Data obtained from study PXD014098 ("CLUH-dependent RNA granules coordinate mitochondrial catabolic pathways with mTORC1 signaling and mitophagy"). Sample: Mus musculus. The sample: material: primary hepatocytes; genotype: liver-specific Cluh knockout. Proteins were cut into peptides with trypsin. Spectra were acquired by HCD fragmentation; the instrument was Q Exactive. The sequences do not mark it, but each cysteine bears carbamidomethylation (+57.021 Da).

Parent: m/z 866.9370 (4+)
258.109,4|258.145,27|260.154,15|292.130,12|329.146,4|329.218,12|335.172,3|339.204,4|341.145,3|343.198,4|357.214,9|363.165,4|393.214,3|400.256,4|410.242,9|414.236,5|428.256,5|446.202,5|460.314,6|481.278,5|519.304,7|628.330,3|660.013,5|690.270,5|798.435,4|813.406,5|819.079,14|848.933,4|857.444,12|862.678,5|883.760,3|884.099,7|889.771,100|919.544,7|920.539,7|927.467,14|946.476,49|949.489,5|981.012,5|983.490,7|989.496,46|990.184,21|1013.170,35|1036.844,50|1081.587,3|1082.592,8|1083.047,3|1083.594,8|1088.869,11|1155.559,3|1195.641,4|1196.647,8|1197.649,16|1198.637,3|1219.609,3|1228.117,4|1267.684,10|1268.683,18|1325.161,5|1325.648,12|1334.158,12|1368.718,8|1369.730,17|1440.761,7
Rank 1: SLGVAAEGLPDQYADGEAARVWQLYIGDTRSR
Posterior probability: 90%
Modifications: none
Chemical formula: C151H234N44O50
Theoretical neutral mass: 3463.7120 Da
Explained intensity: 68%
Bond coverage: 11 of 31
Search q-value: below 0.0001
Order not shown by the fragments: S1-L2, P10-D11, Q12-D15, G16-D28, T29-R32
Interpreted peaks: 889.771 is y(23)+++; 1036.844 is y(28)+++; 946.476 is y(25)+++; 989.496 is y(26)+++; 1013.170 is y(27)+++; 258.145 is b(3); 260.154 is y(4)++; 819.079 is y(21)+++; 927.467 is y(24)+++; 1334.158 is y(23)++; 329.218 is a(4); 1325.648 is y(23)-NH3++; 1088.869 is y(30)+++; 410.242 is b(5)-H2O; 357.214 is b(4); 519.304 is y(4); 481.278 is b(6)-H2O; 981.012 is y(17)-NH3++; 1325.161 is y(23)-H2O++; 949.489 is y(8)-H2O; 660.013 is y(17)+++; 428.256 is b(5); 862.678 is prec-NH3++++; 258.109 is internal AEG; 339.204 is b(4)-H2O; 1228.117 is y(21)++; 400.256 is a(5); 329.146 is internal AAEG; 798.435 is b(9); 341.145 is internal PDQ; 1219.609 is y(21)-NH3++; 628.330 is b(7); 1155.559 is y(20)-NH3++
Further peaks fit a co-eluting peptide: YGAATANYMEVVSLLK [z=2] - 292.130 is b(3); 363.165 is b(4); 460.314 is y(4); 1195.641 is y(10)